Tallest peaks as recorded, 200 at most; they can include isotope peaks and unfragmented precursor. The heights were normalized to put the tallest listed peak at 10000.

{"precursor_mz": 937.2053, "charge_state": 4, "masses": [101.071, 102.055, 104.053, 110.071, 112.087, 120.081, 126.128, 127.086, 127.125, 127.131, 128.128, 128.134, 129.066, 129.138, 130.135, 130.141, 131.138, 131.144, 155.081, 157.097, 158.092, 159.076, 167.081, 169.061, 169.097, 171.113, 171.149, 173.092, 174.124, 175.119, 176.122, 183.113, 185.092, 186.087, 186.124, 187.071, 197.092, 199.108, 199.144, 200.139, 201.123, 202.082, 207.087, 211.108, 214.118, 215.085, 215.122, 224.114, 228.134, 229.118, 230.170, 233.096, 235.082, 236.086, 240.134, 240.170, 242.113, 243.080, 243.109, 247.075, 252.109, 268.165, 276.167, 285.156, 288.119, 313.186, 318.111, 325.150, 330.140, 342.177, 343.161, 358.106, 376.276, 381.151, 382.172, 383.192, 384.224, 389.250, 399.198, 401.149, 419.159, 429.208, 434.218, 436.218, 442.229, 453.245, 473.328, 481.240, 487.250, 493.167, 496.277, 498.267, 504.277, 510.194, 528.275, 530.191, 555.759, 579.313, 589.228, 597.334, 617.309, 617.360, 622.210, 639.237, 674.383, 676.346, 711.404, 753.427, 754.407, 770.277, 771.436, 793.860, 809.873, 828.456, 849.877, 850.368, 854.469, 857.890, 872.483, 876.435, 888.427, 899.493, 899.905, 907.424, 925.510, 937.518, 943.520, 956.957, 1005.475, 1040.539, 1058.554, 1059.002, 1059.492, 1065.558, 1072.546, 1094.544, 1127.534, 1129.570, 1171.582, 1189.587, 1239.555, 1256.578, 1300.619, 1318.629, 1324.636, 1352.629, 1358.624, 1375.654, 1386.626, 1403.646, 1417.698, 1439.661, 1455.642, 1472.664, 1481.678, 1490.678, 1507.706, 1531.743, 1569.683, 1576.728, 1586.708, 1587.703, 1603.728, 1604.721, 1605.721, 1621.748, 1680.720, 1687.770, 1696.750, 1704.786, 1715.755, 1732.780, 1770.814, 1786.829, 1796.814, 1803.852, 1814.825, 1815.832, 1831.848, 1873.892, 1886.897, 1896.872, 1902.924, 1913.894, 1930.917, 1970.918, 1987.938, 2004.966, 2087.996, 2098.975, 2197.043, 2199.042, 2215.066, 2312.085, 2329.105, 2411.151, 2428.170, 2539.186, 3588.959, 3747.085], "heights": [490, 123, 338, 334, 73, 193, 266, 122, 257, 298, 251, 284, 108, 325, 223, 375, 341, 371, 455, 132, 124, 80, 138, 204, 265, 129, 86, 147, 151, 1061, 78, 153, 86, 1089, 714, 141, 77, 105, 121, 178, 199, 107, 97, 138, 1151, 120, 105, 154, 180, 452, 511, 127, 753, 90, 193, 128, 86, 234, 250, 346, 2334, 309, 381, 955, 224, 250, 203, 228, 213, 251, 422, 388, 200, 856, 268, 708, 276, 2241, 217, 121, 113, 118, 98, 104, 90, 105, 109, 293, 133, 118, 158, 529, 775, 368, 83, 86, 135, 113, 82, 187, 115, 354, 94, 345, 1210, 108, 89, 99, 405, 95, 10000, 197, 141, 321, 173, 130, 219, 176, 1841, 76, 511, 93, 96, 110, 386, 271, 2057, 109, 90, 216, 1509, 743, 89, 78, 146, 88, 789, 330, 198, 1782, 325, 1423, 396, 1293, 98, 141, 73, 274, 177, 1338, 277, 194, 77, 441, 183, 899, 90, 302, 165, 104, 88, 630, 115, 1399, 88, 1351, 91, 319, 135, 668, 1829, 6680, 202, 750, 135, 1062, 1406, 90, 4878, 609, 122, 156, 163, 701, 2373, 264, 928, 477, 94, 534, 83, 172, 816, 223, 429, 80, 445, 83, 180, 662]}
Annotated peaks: 175.119 y1 +R; 276.167 y2 +T; 389.250 y3 +L; 504.277 y4 +D; 617.360 y5 +I; 674.383 y6 +G; 771.436 y7 +P; 872.483 y8 +T; 943.520 y9 +A; 1058.554 y10 +D; 1189.587 y11 +M; 1318.629 y12 +E; 1417.698 y13 +V; 1531.743 y14 +N; 252.109 b2 +NH; 381.151 b3 +E; 510.194 b4 +E; 639.237 b5 +E; 770.277 b6 +M; 1127.534 b7 +K[+229.1629]; 1256.578 b8 +E; 1403.646 b9 +F; 1490.678 b10 +S; 1604.721 b11 +N; 1732.780 b12 +Q; 1831.848 b13 +V; 1930.917 b14 +V; 1987.938 b15 +G; 2215.066 b17 +QV; 2329.105 b18 +N; 2428.170 b19 +V; 158.092 y1-NH3; 186.124 y3-H2O^2+; 487.250 y4-NH3; 753.427 y7-H2O; 754.407 y7-NH3; 854.469 y8-H2O; 925.510 y9-H2O; 1040.539 y10-H2O; 1171.582 y11-H2O; 1300.619 y12-H2O; 235.082 b2-NH3; 493.167 b4-NH3; 622.210 b5-NH3; 555.759 b7-NH3^2+; 1239.555 b8-NH3; 1386.626 b9-NH3; 1472.664 b10-H2O; 1586.708 b11-H2O; 1587.703 b11-NH3; 793.860 b11-H2O^2+; 1715.755 b12-NH3; 857.890 b12-H2O^2+; 1814.825 b13-NH3; 907.424 b13-H2O^2+; 1913.894 b14-NH3; 956.957 b14-H2O^2+; 1970.918 b15-NH3; 2098.975 b16-NH3; 2197.043 b17-H2O; 2312.085 b18-NH3; 2411.151 b19-NH3; 2539.186 b20-H2O; 224.114 a2; 1375.654 a9; 1576.728 a11; 1704.786 a12; 1803.852 a13; 1902.924 a14; 127.086 int PG-CO; 155.081 int PG; 157.097 int VG; 159.076 int DA-CO; 171.113 int GI; 171.149 int VV-CO; 173.092 int AT; 186.087 int GQ; 187.071 int DA; 199.108 int TP; 199.144 int VV; 200.139 int QV-CO; 201.123 int VE-CO; 202.082 int SN; 211.108 int VE-H2O; 214.118 int VN; 228.134 int QV; 229.118 int VE; 243.109 int NQ; 247.075 int MD; 268.165 int PGI; 285.156 int VGQ; 288.119 int DAT; 313.186 int VNV; 318.111 int MDA; 325.150 int NVE-H2O; 330.140 int SNQ; 342.177 int NQV; 343.161 int NVE; 383.192 int PGID; 384.224 int QVVG; 399.198 int GQVN; 419.159 int MDAT; 429.208 int SNQV; 442.229 int VNVE; 496.277 int PGIDL; 101.071 Imm-Q; 102.055 Imm-E; 104.053 Imm-M; 110.071 Imm-H; 112.087 Imm-R-NH3; 120.081 Imm-F; 230.170 cleaved tag; 126.128 reporter; 127.125 reporter; 127.131 reporter; 128.128 reporter; 128.134 reporter; 129.138 reporter; 130.135 reporter; 130.141 reporter; 131.138 reporter; 131.144 reporter; 176.122 y1 isotope; 215.122 int VN isotope; 236.086 b2-NH3 isotope; 1605.721 b11 isotope; 1815.832 b13-NH3 isotope
Candidates, best first:
1. NHEEEMK[+229.1629]EFSNQVVGQVNVEMDATPGIDLTR 0.99
PTMs: a TMT 6/10/11-plex tag on K7 | Calculated monoisotopic mass: 3744.7926 Da | Precursor error: -0.1 ppm | Matched intensity: 84% | Cleavages seen: 28 of 30 | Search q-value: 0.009 | Protein match: Keratin, type I cytoskeletal 13 (KRT13, P13646) | Organism: Homo sapiens | Observed mass: 3744.792 Da | Order not shown by the fragments: N1-H2, Q16-V17

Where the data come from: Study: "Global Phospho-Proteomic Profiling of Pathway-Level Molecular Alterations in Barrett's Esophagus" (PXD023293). Source species: Homo sapiens. Experimental condition: material: esophageal biopsy; multiplexed: Barrett's esophagus, paired adjacent normal and non-Barrett's control biopsies. Digested with trypsin. MS instrument: Q Exactive HF-X. Processing: isotope clusters collapsed and converted to charge 1; other peaks left as measured.